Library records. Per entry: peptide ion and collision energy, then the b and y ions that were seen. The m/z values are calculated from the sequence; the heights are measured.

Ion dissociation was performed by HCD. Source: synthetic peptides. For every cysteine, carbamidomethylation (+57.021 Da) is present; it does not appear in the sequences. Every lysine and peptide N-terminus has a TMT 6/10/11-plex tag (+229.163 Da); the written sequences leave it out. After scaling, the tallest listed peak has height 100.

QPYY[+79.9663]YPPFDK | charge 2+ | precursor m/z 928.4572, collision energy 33
358.23 <100%>[b1+] 376.28 <50%>[y1+] 416.74 <3%>[y5++] 455.28 <3%>[b2+]
491.30 <9%>[y2+] 618.34 <7%>[b3+] 638.37 <2%>[y3+] 735.42 <13%>[y4+]
749.85 <10%>[y9++] 832.48 <66%>[y5+] 861.37 <16%>[b4+] 995.54 <13%>[y6+]
1024.44 <21%>[b5+] 1121.49 <2%>[b6+] 1238.57 <4%>[y7+] 1401.63 <4%>[y8+]
1480.64 <8%>[b9+] 1498.69 <26%>[y9+]

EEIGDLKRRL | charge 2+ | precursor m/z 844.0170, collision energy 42
288.20 <26%>[y2+] 359.21 <65%>[b1+] 444.30 <7%>[y3+] 457.83 <24%>[y5++]
488.26 <98%>[b2+] 515.34 <5%>[y6++] 543.85 <10%>[y7++] 600.39 <12%>[y8++]
601.34 <22%>[b3+] 622.37 <6%>[b7++] 658.36 <15%>[b4+] 664.91 <14%>[y9++]
700.42 <19%>[b8++] 773.39 <100%>[b5+] 778.47 <33%>[b9++] 801.56 <11%>[y4+]
886.47 <5%>[b6+] 914.65 <37%>[y5+] 1243.73 <7%>[b7+]

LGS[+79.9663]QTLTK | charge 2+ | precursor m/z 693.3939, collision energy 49
343.25 <100%>[b1+] 376.28 <96%>[y1+] 400.28 <60%>[b2+] 477.32 <73%>[y2+]
590.41 <29%>[y3+] 691.46 <16%>[y4+] 819.51 <5%>[y5+]

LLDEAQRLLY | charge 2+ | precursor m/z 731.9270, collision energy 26
295.17 <7%>[y2+] 343.25 <23%>[b1+] 456.34 <15%>[b2+] 528.31 <24%>[b7++]
564.35 <5%>[y4+] 571.37 <87%>[b3+] 584.85 <26%>[b8++] 641.39 <100%>[b9++]
700.41 <27%>[b4+] 763.45 <30%>[y6+] 771.45 <14%>[b5+] 892.49 <92%>[y7+]
899.50 <8%>[b6+] 1007.52 <21%>[y8+] 1120.60 <38%>[y9+]

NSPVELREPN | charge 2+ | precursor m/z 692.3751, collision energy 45
133.06 <35%>[y1+] 230.11 <100%>[y2+] 344.21 <93%>[b1+] 359.16 <3%>[y3+]
431.25 <84%>[b2+] 513.30 <16%>[b7++] 515.26 <6%>[y4+] 528.30 <6%>[b3+]
577.82 <2%>[b8++] 627.37 <38%>[b4+] 628.34 <27%>[y5+] 756.41 <53%>[b5+]
856.45 <2%>[y7+] 869.49 <9%>[b6+] 953.51 <8%>[y8+] 1040.54 <4%>[y9+]